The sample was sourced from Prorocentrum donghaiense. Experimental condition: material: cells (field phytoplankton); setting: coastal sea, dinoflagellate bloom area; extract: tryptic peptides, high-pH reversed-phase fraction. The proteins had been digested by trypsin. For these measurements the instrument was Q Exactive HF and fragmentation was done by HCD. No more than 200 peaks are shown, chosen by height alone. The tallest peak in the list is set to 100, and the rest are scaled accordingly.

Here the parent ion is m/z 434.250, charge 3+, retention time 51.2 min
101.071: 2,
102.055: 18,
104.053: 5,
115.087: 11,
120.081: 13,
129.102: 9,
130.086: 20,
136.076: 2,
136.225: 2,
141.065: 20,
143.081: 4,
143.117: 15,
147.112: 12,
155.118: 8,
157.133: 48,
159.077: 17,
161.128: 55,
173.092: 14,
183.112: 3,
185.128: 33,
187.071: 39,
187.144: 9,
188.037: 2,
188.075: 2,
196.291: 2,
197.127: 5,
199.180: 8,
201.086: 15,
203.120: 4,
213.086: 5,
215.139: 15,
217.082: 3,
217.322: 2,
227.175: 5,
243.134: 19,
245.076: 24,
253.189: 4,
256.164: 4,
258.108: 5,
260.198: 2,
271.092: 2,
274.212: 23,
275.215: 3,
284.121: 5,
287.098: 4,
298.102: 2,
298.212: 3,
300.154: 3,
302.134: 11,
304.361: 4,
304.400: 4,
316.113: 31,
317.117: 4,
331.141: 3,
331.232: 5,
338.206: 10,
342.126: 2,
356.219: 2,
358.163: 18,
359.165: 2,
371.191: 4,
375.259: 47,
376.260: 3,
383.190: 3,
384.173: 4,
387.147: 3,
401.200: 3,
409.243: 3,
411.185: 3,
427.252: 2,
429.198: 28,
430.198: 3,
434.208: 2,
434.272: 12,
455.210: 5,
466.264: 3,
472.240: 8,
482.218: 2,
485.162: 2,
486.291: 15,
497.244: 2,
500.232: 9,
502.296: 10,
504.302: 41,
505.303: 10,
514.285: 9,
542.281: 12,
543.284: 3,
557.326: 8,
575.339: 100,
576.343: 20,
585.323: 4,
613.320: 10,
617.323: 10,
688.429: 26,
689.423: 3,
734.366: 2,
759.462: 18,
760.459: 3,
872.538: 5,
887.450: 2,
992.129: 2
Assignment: GEELLALAETIK(me) 40%; else GEELLALAE(me)TIK 10%
Peak labels (top candidate):
102.055 → immonium E
143.117 → y1-H2O
157.133 → int(LA-CO)
159.077 → a2
161.128 → y1
173.092 → int(AE-CO)
185.128 → int(LA)
187.071 → b2
187.144 → int(TI-CO)
188.075 → b2 13C
197.127 → int(TI-H2O)
199.180 → int(LL-CO)
201.086 → int(AE)
215.139 → int(TI)
227.175 → int(LL)
243.134 → int(EL)
256.164 → int(ALA)
274.212 → y2
275.215 → y2 13C
284.121 → int(AET-H2O)
298.102 → b3-H2O
298.212 → int(LLA)
302.134 → int(AET)
316.113 → b3
317.117 → b3 13C
338.206 → int(ELL-H2O)
356.219 → int(ELL)
375.259 → y3
376.260 → y3 13C
401.200 → a4
411.185 → b4-H2O
427.252 → int(ELLA)
429.198 → b4
430.198 → b4 13C
486.291 → y4-H2O
504.302 → y4
505.303 → y4 13C
514.285 → a5
542.281 → b5
543.284 → b5 13C
557.326 → y5-H2O
575.339 → y5
576.343 → y5 13C
585.323 → a6
613.320 → b6
688.429 → y6
759.462 → y7
760.459 → y7 13C
872.538 → y8